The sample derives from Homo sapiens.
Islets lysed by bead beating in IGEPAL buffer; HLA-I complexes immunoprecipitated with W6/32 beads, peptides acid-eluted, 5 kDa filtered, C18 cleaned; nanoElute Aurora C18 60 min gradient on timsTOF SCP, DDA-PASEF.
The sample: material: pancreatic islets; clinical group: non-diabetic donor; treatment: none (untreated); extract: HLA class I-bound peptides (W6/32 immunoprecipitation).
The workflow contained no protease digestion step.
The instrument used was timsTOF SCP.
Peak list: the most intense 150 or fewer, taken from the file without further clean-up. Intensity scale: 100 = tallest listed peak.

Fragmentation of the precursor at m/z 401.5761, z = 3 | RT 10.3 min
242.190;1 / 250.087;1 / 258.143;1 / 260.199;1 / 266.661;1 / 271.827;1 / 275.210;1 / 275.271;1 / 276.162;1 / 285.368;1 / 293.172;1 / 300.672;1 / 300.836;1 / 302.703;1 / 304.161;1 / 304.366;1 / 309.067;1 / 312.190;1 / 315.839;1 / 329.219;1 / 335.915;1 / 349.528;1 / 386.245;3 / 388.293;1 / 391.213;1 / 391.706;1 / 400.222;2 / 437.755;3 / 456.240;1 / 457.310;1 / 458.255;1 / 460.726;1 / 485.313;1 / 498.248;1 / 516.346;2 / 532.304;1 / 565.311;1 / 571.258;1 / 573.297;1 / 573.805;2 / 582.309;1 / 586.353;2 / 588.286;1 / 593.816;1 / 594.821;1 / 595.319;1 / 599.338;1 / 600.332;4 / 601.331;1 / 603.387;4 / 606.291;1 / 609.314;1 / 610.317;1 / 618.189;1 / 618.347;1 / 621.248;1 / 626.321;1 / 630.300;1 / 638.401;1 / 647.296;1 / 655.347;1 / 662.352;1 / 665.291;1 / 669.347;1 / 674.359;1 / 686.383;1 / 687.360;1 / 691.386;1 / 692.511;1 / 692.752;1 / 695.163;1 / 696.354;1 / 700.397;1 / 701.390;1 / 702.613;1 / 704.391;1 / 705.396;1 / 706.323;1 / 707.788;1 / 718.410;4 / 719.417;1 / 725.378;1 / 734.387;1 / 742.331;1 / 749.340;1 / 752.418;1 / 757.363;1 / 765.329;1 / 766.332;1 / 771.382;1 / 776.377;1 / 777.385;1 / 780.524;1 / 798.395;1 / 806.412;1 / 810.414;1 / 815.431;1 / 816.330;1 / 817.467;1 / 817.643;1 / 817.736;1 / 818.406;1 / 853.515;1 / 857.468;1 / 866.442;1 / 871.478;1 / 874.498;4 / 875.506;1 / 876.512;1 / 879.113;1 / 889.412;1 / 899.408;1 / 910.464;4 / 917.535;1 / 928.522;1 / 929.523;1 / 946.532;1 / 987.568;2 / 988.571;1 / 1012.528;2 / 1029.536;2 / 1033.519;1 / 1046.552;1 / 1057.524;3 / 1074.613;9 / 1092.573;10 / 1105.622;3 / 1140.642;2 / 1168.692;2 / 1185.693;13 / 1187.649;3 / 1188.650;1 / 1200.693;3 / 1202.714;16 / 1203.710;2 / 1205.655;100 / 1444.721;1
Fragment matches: 275.210 y(2) | 388.293 y(3) | 516.346 y(4) | 603.387 y(5) | 718.410 y(6) | 817.467 y(7) | 874.498 y(8) | 437.755 y(8)²⁺ | 987.568 y(9) | 1074.613 y(10) | 329.219 b(3) | 386.245 b(4) | 485.313 b(5) | 600.332 b(6) | 300.672 b(6)²⁺ | 687.360 b(7) | 815.431 b(8) | 928.522 b(9) | 586.353 y(5)-NH3 | 700.397 y(6)-H2O | 701.390 y(6)-NH3 | 857.468 y(8)-NH3 | 312.190 b(3)-NH3 | 582.309 b(6)-H2O | 669.347 b(7)-H2O | 798.395 b(8)-NH3 | 456.240 b(9)-NH3²⁺ | 457.310 a(5) | 1202.714 precursor | 601.331 b(6) 13C | 719.417 y(6) 13C | 875.506 y(8) 13C | 988.571 y(9) 13C | 1203.710 precursor 13C
First choice: KSLGVDSQIKK
Match confidence: 99%
PTMs: none
Error: +2.9 ppm
Matched intensity: 27%
Bonds covered: 9 of 10
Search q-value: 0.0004
Protein match: Phospholipase A-2-activating protein (PLAA, Q9Y263)
Location: 764-774
Species: Homo sapiens
Order not shown by the fragments: none